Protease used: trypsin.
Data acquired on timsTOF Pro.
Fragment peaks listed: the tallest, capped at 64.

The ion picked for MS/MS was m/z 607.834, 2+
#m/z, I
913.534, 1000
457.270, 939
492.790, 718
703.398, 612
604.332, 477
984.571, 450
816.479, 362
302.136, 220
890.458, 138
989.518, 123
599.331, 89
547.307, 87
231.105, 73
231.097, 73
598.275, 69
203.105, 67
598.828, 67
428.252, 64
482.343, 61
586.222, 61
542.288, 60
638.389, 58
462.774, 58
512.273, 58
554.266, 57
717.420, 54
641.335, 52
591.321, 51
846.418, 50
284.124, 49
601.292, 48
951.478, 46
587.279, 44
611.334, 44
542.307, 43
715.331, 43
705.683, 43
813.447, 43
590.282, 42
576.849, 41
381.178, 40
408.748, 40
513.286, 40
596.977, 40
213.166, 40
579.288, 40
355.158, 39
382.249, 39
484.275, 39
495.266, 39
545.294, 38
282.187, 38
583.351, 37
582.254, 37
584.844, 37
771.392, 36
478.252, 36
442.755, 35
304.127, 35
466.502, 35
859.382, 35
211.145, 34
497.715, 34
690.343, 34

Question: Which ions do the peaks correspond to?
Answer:
203.105: a2
211.145: int. PI
231.097: b2
284.124: b3-H2O
302.136: b3
381.178: b4-H2O
408.748: y8 2+
428.252: y4-H2O
457.270: y9 2+
484.275: y10-NH3 2+
492.790: y10 2+
512.273: b5
547.307: y5
598.828: precursor-H2O 2+
599.331: precursor-H2O 2+ iso1
604.332: y6
611.334: b6
703.398: y7
816.479: y8
913.534: y9
984.571: y10

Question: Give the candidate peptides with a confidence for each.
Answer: {"TEAPIVGTGIEK": "99%"}